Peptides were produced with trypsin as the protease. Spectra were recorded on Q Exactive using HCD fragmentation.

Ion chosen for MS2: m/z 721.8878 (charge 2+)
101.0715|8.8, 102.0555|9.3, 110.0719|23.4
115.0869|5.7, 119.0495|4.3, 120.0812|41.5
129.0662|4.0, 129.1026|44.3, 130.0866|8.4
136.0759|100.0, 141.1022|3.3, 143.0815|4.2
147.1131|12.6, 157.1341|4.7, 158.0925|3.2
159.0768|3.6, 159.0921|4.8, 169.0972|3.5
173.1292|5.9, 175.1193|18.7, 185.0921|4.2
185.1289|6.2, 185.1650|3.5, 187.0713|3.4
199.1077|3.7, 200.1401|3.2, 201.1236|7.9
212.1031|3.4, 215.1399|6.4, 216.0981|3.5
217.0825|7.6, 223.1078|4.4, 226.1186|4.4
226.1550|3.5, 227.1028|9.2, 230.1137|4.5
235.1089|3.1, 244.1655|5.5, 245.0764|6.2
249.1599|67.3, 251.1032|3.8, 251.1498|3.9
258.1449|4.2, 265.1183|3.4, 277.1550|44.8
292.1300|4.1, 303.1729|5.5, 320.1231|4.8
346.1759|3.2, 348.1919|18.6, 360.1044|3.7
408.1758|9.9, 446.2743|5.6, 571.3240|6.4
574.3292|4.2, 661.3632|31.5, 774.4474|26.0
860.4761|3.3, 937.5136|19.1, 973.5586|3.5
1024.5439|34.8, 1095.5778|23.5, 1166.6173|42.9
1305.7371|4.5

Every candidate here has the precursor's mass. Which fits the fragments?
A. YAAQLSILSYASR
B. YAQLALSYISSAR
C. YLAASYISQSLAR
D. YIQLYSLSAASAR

Pick C, YLAASYISQSLAR. Matched fragment ions of the b and y series: 3 for A, 2 for B, 11 for C and 3 for D.

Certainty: 0.99
Ion assignments:
| m/z | ion |
|---|---|
| 136.08 | immonium Y |
| 249.16 | a2+ |
| 277.16 | b2+ |
| 1166.62 | y11+ |
| 1024.54 | y9+ |
| 661.36 | y6+ |
| 774.45 | y7+ |
| 1095.58 | y10+ |
| 937.51 | y8+ |
| 175.12 | y1+ |
| 348.19 | b3+ |
| 101.07 | immonium Q |
| 201.12 | internal IS |
| 185.13 | internal LA |
| 173.13 | internal IS-CO |
| 115.09 | internal AA-CO |
| 446.27 | y4+ |
| 157.13 | internal LA-CO |
| 230.11 | internal AAS |
| 223.11 | internal SY-CO |
| 574.33 | y5+ |
| 143.08 | internal AA |
| 251.10 | internal SY |
| 159.08 | internal AS |
| 216.10 | internal SQ |
| 212.10 | internal AAS-H2O |
| 158.09 | y1-NH3+ |